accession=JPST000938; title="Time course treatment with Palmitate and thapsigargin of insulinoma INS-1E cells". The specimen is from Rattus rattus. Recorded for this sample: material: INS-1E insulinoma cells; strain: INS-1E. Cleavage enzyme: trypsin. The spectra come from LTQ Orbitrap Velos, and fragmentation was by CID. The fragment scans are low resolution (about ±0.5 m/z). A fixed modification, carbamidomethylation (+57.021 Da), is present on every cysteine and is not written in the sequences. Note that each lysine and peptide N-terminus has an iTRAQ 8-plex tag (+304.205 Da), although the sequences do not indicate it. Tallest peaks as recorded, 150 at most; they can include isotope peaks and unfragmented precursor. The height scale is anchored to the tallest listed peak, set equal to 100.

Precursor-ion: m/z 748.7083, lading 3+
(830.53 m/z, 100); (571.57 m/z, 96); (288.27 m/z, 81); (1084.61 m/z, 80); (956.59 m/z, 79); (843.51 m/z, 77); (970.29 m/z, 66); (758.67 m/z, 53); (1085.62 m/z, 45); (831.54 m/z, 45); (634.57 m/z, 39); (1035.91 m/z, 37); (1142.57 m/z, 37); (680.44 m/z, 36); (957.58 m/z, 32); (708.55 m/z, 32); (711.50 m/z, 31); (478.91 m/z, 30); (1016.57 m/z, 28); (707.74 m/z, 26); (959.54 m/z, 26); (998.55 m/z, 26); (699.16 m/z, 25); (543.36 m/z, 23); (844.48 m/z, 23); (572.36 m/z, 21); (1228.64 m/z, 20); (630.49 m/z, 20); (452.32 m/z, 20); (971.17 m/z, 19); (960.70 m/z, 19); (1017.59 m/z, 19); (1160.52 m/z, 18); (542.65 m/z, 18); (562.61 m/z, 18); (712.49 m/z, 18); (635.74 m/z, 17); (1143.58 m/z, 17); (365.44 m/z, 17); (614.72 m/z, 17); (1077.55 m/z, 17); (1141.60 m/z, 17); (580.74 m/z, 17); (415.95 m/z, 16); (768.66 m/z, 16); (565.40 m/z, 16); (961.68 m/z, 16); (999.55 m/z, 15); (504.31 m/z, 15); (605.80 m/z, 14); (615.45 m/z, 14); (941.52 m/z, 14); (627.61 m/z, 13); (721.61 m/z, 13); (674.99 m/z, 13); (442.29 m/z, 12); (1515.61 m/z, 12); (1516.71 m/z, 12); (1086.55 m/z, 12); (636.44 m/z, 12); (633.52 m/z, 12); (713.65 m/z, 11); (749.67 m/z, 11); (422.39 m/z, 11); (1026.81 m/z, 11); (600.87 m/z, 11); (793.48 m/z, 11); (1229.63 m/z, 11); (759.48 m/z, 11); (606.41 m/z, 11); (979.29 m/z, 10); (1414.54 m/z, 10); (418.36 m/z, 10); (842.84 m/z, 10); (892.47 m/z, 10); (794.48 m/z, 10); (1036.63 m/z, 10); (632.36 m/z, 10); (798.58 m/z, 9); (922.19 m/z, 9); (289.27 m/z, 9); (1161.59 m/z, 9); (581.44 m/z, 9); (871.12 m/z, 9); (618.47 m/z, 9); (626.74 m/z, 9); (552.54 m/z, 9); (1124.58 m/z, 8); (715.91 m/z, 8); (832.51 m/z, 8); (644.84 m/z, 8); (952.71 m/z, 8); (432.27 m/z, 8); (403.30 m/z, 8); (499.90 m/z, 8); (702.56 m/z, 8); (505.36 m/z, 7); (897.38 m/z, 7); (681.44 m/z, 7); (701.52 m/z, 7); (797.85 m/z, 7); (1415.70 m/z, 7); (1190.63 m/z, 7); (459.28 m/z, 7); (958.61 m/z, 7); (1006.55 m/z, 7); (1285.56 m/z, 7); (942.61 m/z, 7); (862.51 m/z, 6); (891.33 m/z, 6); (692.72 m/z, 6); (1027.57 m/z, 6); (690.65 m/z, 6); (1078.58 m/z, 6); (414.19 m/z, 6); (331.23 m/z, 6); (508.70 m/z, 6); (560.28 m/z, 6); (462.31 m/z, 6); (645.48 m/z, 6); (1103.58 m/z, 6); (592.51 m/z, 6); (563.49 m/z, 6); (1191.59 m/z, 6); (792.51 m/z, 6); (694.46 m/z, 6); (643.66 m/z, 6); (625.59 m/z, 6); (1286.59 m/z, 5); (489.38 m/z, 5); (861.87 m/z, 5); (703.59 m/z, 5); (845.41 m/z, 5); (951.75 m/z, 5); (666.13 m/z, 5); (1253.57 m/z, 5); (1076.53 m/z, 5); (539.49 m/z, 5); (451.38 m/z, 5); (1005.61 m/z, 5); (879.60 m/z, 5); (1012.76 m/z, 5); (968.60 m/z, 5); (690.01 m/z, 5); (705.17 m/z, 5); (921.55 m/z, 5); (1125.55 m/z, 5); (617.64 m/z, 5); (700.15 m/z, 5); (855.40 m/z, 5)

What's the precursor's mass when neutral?
Neutral mass: 2243.103 Da; formula: (m/z − 1.00728) × 3.

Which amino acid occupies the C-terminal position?
It is arginine (R).

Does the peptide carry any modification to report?
Yes. Mods: oxidation on M1.

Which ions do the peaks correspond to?
288.27 = y(2)+; 403.30 = y(3)+; 504.31 = y(4)+; 632.36 = y(5)+; 365.44 = y(6)++; 830.53 = y(7)+; 415.95 = y(7)++; 959.54 = y(8)+; 1016.57 = y(9)+; 1103.58 = y(10)+; 552.54 = y(10)++; 1160.52 = y(11)+; 644.84 = y(12)++; 701.52 = y(13)++; 452.32 = b(1)+; 565.40 = b(2)+; 680.44 = b(3)+; 843.51 = b(4)+; 956.59 = b(5)+; 478.91 = b(5)++; 1084.61 = b(6)+; 1141.60 = b(7)+; 1228.64 = b(8)+; 758.67 = b(11)++; 871.12 = b(13)++; 921.55 = b(14)++; 979.29 = b(15)++; 1035.91 = b(16)++; 1124.58 = b(7)-NH3+; 634.57 = b(9)-H2O++; 970.29 = b(15)-H2O++; 681.44 = b(3)+ 13C; 831.54 = y(7)+ 13C; 844.48 = b(4)+ 13C; 957.58 = b(5)+ 13C; 960.70 = y(8)+ 13C; 1017.59 = y(9)+ 13C; 1085.62 = b(6)+ 13C; 1125.55 = b(7)-NH3+ 13C; 1161.59 = y(11)+ 13C; 1229.63 = b(8)+ 13C

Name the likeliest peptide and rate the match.
M[+15.9949]LDYLQGSGETPQTDIR, 0.99

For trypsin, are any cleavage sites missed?
Count: 0.

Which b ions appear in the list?
b1, b2, b3, b4, b5, b6, b7, b8, b11, b13, b14, b15 and b16.

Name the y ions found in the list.
y2, y3, y4, y5, y6, y7, y8, y9, y10, y11, y12 and y13.

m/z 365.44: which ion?
m/z 365.44: y(6)++, the last 6 residues (PQTDIR), charge 2+.